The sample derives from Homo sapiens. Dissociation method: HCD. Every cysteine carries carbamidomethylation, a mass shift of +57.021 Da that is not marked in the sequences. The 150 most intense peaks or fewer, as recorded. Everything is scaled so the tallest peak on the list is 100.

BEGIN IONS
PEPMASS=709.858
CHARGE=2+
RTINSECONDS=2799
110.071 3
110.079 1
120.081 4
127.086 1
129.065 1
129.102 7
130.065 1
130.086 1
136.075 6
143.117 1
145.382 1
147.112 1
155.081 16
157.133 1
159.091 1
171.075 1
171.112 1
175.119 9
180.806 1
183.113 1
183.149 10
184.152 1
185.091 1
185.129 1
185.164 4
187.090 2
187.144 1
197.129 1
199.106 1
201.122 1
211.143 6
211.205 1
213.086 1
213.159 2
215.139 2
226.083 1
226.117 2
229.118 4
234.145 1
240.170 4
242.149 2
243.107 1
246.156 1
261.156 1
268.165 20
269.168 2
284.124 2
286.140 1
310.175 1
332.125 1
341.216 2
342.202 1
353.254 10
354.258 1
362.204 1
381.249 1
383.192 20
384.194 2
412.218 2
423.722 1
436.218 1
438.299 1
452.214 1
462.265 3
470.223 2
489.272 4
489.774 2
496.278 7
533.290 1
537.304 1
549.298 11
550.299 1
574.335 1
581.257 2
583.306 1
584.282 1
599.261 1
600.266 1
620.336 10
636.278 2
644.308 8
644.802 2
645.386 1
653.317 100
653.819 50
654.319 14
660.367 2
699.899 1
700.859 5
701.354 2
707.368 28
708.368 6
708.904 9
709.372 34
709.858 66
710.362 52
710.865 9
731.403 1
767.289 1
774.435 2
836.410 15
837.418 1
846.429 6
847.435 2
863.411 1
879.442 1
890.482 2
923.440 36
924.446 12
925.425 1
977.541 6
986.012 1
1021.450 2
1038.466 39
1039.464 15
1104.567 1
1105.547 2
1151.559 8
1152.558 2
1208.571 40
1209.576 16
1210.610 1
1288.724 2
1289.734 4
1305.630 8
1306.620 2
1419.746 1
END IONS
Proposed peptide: LPGLDSESASSSIR
Certainty: almost certain
PTMs: none
Formula: C58H99N17O24
Cleavages seen: 11 of 13
Protein's organism: Homo sapiens
Observed mass: 1417.701 Da
Residues the ladder does not order: S11-I13
Labelled peaks: [(175.119, "y1"), (462.265, "y4"), (549.298, "y5"), (620.336, "y6"), (707.368, "y7"), (836.410, "y8"), (923.440, "y9"), (1038.466, "y10"), (1151.559, "y11"), (1208.571, "y12"), (1305.630, "y13"), (653.317, "y13^2"), (211.143, "b2"), (268.165, "b3"), (381.249, "b4"), (496.278, "b5"), (583.306, "b6"), (1021.450, "y10-NH3"), (644.308, "y13-H2O^2"), (183.149, "a2"), (240.170, "a3"), (353.254, "a4"), (700.859, "precursor-H2O^2"), (709.858, "precursor^2"), (127.086, "internal PG-CO"), (143.117, "internal GL-CO"), (155.081, "internal PG"), (171.112, "internal GL"), (183.113, "internal SI-H2O"), (201.122, "internal SI"), (229.118, "internal LD"), (286.140, "internal GLD"), (383.192, "internal PGLD"), (470.223, "internal PGLDS"), (184.152, "a2 13C"), (269.168, "b3 13C"), (354.258, "a4 13C"), (384.194, "internal PGLD 13C"), (550.299, "y5 13C"), (653.819, "y13^2 13C"), (654.319, "y13^2 13C2"), (701.354, "precursor-H2O^2 13C"), (708.368, "y7 13C"), (710.362, "precursor^2 13C"), (710.865, "precursor^2 13C2"), (837.418, "y8 13C"), (924.446, "y9 13C"), (1039.464, "y10 13C"), (1152.558, "y11 13C"), (1209.576, "y12 13C")]